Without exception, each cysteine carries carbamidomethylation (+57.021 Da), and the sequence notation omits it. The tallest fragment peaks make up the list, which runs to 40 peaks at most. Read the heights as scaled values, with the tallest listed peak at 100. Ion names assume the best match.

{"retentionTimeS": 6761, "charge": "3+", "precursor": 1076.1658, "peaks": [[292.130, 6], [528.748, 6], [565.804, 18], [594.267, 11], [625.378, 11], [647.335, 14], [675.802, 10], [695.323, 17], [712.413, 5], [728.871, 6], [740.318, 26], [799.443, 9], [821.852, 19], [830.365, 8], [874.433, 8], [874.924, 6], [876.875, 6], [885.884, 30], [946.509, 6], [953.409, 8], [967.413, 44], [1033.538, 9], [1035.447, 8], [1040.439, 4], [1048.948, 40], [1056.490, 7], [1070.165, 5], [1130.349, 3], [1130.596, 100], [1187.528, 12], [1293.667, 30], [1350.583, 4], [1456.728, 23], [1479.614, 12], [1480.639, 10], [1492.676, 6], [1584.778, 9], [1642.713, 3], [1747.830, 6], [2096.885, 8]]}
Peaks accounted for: y5 at 625.378; y6 +S at 712.413; y7 +S at 799.443; y8 +F at 946.509; y9 +S at 1033.538; y10 +P at 1130.596; y10^2 at 565.804; y11 +Y at 1293.667; y11^2 at 647.335; y12 +Y at 1456.728; y12^2 at 728.871; y13 +Q at 1584.778; y14 +Y at 1747.830; y14^2 at 874.433; b7 at 695.323; b10 +PTY at 1056.490; b10^2 at 528.748; b11 +M at 1187.528; b11^2 at 594.267; b12 +Y at 1350.583; b12^2 at 675.802; b13 +E at 1479.614; b13^2 at 740.318; b14 +Y at 1642.713; b14^2 at 821.852; b15^2 +Q at 885.884; b16^2 +Y at 967.413; b17 +Y at 2096.885; b17^2 at 1048.948; b15-H2O^2 at 876.875; b17-NH3^2 at 1040.439; p-H2O^3 at 1070.165; int(YQ) at 292.130
Match: GHRDTGAPTYMYEYQYYPSFSSPQRPK
Probability: 99%
Modified residues: none | Molecular formula: C146H204N38O44S | Calculated mass: 3225.4614 Da | Mass error: +4.4 ppm | Matched intensity: 92% | Order not fixed by the main ion series: G1-A7, P8-Y10, P23-K27

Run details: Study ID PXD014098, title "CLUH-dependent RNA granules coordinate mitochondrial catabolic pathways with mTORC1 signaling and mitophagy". Origin (species): Mus musculus. The sample: material: primary hepatocytes; genotype: liver-specific Cluh knockout. The digesting enzyme was trypsin. Tandem mass spectra were obtained on Q Exactive by means of HCD fragmentation.